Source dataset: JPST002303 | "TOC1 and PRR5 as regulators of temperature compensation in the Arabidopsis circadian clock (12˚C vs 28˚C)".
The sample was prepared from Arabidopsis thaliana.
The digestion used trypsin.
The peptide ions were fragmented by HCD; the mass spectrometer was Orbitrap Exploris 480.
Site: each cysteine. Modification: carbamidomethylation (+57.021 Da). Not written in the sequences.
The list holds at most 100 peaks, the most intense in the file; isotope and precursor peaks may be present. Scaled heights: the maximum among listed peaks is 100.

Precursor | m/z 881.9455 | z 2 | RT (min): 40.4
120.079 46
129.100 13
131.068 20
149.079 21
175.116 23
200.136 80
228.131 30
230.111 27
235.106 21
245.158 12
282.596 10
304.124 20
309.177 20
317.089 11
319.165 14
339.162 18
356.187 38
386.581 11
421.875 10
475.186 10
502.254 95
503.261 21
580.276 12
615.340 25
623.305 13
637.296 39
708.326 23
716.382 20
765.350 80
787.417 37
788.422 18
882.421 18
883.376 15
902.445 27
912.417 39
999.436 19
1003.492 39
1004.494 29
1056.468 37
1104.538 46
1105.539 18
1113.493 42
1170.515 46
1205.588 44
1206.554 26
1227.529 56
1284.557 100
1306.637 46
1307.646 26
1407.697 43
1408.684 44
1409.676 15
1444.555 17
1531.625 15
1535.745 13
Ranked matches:
1. NLQTTTTTDATLPTER (confident, 99%)
Elemental formula: C72H123N21O30
Calculated mass: 1761.8745 Da
Precursor mass error: +1.1 ppm
Bond coverage: 12 of 15
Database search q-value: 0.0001
Precursor neutral mass: 1761.876 Da
Order taken from the database: N1-L2, P13-E15
Fragment matches: 175.116 is y1, 200.136 is a2, 228.131 is b2, 230.111 is internal QT, 339.162 is b3-NH3, 356.187 is b3, 502.254 is y4, 503.261 is y4 M+1, 615.340 is y5, 716.382 is y6, 787.417 is y7, 788.422 is y7 M+1, 902.445 is y8, 1003.492 is y9, 1004.494 is y9 M+1, 1104.538 is y10, 1105.539 is y10 M+1, 1205.588 is y11, 1306.637 is y12, 1307.646 is y12 M+1, 1407.697 is y13, 1535.745 is y14